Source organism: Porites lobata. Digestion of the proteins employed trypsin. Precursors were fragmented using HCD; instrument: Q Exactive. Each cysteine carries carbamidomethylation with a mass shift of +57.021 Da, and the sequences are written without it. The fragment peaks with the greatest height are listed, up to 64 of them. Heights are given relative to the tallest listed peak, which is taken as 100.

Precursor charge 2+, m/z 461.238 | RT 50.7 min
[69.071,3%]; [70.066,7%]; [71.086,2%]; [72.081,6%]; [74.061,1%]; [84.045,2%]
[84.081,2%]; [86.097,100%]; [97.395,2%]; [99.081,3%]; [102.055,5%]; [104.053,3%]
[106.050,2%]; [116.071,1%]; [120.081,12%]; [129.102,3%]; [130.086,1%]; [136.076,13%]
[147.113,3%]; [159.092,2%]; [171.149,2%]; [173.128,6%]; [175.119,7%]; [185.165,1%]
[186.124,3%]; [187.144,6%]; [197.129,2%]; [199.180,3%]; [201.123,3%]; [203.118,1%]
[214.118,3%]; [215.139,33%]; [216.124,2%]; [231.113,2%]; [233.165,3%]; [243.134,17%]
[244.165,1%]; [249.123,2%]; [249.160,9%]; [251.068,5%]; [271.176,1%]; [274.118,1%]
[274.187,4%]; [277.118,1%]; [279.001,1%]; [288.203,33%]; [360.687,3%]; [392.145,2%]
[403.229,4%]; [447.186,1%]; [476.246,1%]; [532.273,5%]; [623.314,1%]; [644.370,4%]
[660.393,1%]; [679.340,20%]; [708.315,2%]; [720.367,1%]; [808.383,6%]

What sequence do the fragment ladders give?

Converting the precursor at m/z 461.238 (2+) to neutral mass gives 920.461 Da.

y ladder, read from the C-terminal end, beginning with water plus a proton (19.018):
y1 175.119: +156.101 = R
y2 288.203: +113.084 = L/I
y3 403.229: +115.026 = D
y4 532.273: +129.044 = E
y5 679.340: +147.067 = F
y6 808.383: +129.043 = E
Between the last y ion and the whole peptide (MH+): 113.09 = L/I

It matches IEFEDIR, which is 920.460 Da by calculation. The ladders do not distinguish L from I.

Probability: 99%
Peak assignments:
ion	m/z
immonium E-H2O	84.045
immonium L/I	86.097
immonium E	102.055
immonium F	120.081
y1	175.119
a2	215.139
b2	243.134
internal-EF-CO	249.123
y2-NH3	271.176
internal-EF	277.118
y2	288.203
internal-FED	392.145
y3	403.229
y4	532.273
y5	679.340
y6	808.383